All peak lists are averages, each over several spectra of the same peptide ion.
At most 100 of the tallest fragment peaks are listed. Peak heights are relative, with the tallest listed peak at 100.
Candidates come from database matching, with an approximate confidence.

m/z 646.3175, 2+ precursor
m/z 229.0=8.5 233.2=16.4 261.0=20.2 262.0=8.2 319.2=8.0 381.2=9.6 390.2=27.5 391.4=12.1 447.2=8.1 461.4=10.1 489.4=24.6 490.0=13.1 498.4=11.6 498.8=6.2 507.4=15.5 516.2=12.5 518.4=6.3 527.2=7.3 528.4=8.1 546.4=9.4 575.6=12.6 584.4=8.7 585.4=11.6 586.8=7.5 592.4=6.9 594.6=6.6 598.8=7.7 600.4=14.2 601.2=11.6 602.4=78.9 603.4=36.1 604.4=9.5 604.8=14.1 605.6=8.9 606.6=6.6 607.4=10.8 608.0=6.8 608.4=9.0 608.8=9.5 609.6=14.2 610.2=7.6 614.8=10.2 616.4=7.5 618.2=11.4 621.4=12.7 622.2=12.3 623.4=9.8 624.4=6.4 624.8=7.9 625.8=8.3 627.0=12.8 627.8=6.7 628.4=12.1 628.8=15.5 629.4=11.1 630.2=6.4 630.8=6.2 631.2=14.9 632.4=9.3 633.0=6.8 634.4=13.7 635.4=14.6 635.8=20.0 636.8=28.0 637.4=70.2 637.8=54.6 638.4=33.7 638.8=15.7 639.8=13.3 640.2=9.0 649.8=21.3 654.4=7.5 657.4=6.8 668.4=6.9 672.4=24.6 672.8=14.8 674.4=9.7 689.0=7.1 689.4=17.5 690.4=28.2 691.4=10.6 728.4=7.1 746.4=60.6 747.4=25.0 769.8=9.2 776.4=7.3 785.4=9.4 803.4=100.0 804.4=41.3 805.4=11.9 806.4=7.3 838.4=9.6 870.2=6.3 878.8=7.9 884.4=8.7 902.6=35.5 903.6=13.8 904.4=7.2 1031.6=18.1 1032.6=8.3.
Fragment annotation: 803.4 [y8]; 602.4 [y5]; 637.4 [precursor-H2O 2+]; 746.4 [y7]; 804.4 [y8 M+1]; 902.6 [y9]; 690.4 [b7]; 390.2 [y3 or b3]; 747.4 [y7 M+1]; 489.4 [b4]; 672.4 [b7-H2O or y6-NH3]; 1031.6 [y10]; 689.4 [y6]; 233.2 [a2]; 903.6 [y9 M+1]; 585.4 [b6-H2O or y5-NH3]; 691.4 [b7 M+1]; 461.4 [a4]; 546.4 [b5]; 884.4 [b9-H2O or y9-H2O]; 584.4 [y5-H2O]; 1032.6 [y10 M+1]; 528.4 [b5-H2O]; 728.4 [y7-H2O]; 518.4 [a5]
Possible peptides:
1) LFEVGGSPDNTR | 99%
Modified residues: none; Molecular formula: C55H86N16O20

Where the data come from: Sample organism: Danio rerio. Fragmentation technique: CID. The fragment scans are low resolution (about ±0.5 m/z).